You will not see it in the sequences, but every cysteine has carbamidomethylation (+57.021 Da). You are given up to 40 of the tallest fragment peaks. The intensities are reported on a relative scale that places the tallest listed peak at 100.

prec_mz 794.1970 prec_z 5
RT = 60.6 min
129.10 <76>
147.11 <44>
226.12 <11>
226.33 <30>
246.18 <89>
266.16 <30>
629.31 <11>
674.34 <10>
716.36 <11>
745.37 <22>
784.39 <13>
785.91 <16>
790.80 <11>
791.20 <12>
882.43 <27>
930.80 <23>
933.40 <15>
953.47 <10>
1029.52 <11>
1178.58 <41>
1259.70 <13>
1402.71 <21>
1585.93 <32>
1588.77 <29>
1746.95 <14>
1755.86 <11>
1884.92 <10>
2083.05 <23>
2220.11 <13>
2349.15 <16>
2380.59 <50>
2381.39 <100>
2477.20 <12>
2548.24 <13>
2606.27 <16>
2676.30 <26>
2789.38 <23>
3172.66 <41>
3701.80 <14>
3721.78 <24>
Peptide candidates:
- HKDVAEEISNYRPTIDTLHEQAGALPQAHAESPDVK - 0.90
PTMs: none
Calculated mass: 3965.9508 Da
Error: -0.5 ppm
Matched intensity: 54%
Backbone bonds with an ion: 14 of 35
Source protein: Spectrin beta chain (Sptbn1, A6JQC5)
Location: 786-821
Neutral mass: 3965.949 Da
Order not fixed by the main ion series: H1-K2, D3-L18, G23-A24, P26-Q27, E31-D34
Fragment assignments:
- 129.10: y_1-H2O
- 147.11: y_1
- 226.12: internal-PQ
- 246.18: y_2
- 266.16: b_2
- 674.34: y_6
- 745.37: y_7
- 790.80: p-NH3^5
- 882.43: y_8
- 953.47: y_9
- 1178.58: y_11
- 1884.92: y_18
- 2083.05: b_18
- 2220.11: b_19
- 2349.15: b_20
- 2477.20: b_21
- 2548.24: b_22
- 2676.30: b_24
- 2789.38: b_25
- 3701.80: y_34
- 3721.78: b_34

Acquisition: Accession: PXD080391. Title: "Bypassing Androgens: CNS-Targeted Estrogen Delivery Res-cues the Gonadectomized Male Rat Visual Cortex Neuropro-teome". Sample: Rattus norvegicus. Visual cortex homogenized in 8 M urea, reduced, alkylated, trypsin digested, C18 cleanup; nanoLC on PepMap Neo C18 with Orbitrap Exploris 480, positive mode, DDA (90 min gradient) and DIA (60 min, variable 8 m/z windows). Sample details: strain: Brown Norway; material: visual cortex; treatment: orchiectomy. Proteins were proteolysed with trypsin. The instrument was Orbitrap Exploris 480.